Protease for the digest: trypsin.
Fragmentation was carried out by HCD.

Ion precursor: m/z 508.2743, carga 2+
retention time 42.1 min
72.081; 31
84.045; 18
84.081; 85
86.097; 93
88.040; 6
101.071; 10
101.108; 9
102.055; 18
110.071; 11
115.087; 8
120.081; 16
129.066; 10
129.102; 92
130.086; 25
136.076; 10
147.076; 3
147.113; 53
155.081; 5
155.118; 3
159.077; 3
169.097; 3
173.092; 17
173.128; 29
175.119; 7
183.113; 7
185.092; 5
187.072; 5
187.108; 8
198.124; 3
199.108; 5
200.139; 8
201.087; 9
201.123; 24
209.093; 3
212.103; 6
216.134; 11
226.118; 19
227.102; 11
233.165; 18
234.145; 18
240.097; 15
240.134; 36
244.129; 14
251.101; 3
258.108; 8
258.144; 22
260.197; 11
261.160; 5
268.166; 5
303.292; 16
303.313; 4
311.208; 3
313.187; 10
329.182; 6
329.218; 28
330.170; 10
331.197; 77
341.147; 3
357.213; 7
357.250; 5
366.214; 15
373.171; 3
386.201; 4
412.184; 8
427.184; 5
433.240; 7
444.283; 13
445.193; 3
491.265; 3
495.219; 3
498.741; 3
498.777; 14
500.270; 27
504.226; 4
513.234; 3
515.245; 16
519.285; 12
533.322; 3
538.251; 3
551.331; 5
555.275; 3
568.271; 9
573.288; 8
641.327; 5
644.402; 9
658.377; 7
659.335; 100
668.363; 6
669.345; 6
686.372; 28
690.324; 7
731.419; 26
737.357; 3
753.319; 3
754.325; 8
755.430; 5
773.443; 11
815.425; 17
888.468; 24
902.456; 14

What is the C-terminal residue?
Lysine, symbol K.

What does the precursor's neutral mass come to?
With 1.00728 as the proton mass, (m/z − 1.00728) × 2 = 1014.534 Da.

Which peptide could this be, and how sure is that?
* LSGVPENATK | 99%

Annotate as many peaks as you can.
y1 147.113
y4 433.240
y6 659.335
y6++ 330.170
y8 815.425
y9 902.456
b2 201.123
b3 258.144
b4 357.213
y1-H2O 129.102
y1-NH3 130.086
y6-H2O 641.327
b2-H2O 183.113
b3-H2O 240.134
a2 173.128
a4 329.218
PEN internal 341.147
PENA internal 412.184
immonium V 72.081
immonium E-H2O 84.045
immonium K-NH3 84.081
immonium L/I 86.097
immonium K 101.108
immonium E 102.055
Further peaks fit a co-eluting peptide: KDESLLPSK (2+, m/z 508.78): y2 234.145, b2 244.129, y3 331.197, b3 373.171, y4 444.283, b5 573.288, b6 686.372, y7 773.443, y8 888.468